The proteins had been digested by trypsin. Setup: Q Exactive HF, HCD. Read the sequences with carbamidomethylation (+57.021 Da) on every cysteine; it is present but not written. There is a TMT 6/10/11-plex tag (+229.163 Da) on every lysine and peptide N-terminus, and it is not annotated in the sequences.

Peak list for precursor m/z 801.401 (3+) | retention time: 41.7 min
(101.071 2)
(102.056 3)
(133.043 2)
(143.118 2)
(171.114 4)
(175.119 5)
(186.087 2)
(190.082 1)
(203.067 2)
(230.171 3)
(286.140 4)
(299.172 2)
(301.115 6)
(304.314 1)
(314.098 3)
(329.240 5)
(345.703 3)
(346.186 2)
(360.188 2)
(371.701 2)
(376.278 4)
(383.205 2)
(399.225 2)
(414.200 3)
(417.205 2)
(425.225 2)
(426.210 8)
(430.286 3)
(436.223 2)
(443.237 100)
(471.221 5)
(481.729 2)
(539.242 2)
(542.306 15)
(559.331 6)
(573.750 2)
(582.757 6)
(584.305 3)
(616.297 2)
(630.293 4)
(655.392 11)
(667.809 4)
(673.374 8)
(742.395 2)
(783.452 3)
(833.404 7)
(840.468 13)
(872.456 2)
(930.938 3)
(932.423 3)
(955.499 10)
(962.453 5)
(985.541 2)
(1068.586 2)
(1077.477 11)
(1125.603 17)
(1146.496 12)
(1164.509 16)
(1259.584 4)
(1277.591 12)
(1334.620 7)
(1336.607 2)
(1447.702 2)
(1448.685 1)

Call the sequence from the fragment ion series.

Neutral mass 2401.181 Da (precursor m/z 801.401, 3+).

Beginning at water plus a proton (19.018), read the y ions from the C-terminus:
y1 175.119: +156.101 = R
y3 346.186: +171.067 = perhaps G + N (order unknown)
y4 443.237: +97.051 = P
y5 542.306: +99.069 = V
y6 655.392: +113.086 = L/I
y7 783.452: +128.060 = Q
y8 840.468: +57.016 = G
y9 955.499: +115.031 = D
y10 1068.586: +113.087 = L/I
y11 1125.603: +57.017 = G
Delta mass, final y ion to intact peptide (MH+): 1276.59 = an open gap

The b series goes from the N-terminus, and its starting value is a proton (1.007):
b1 329.240: +328.233 = V with the terminal +229.16
b2 430.286: +101.046 = T
b3 559.331: +129.045 = E
b4 673.374: +114.043 = N
b5 833.404: +160.030 = C(+57.02)
b6 962.453: +129.049 = E
b7 1077.477: +115.024 = D
b8 1164.509: +87.032 = S
b9 1277.591: +113.082 = L/I
b10 1334.620: +57.029 = G
b11 1447.702: +113.082 = L/I

The steps fix VTENCEDSLGLDGQLVP[gap 171.067]R, where a mass stands for residues that they leave open. L is written for L/I.

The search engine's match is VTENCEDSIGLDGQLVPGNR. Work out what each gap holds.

Gap 171.067 -> GN (171.064)
Peptide mass: 2401.175 Da (calculated).

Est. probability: 99%
Peak identities: 101.071 Q immonium; 102.056 E immonium; 133.043 C(cam) immonium; 143.118 int(IG-CO); 171.114 int(IG); 175.119 y1+; 186.087 int(GQ); 203.067 int(DS); 230.171 tag ion; 286.140 int(GLD); 299.172 int(GQL); 301.115 int(DGQ); 329.240 b1+; 346.186 y3+; 399.225 int(IGLD); 414.200 int(LDGQ); 425.225 y4-H2O+; 426.210 y4-NH3+; 430.286 b2+; 443.237 y4+; 542.306 y5+; 559.331 b3+; 655.392 y6+; 673.374 b4+; 783.452 y7+; 833.404 b5+; 840.468 y8+; 955.499 y9+; 962.453 b6+; 1068.586 y10+; 1077.477 b7+; 1125.603 y11+; 1146.496 b8-H2O+; 1164.509 b8+; 1259.584 b9-H2O+; 1277.591 b9+; 1334.620 b10+; 1447.702 b11+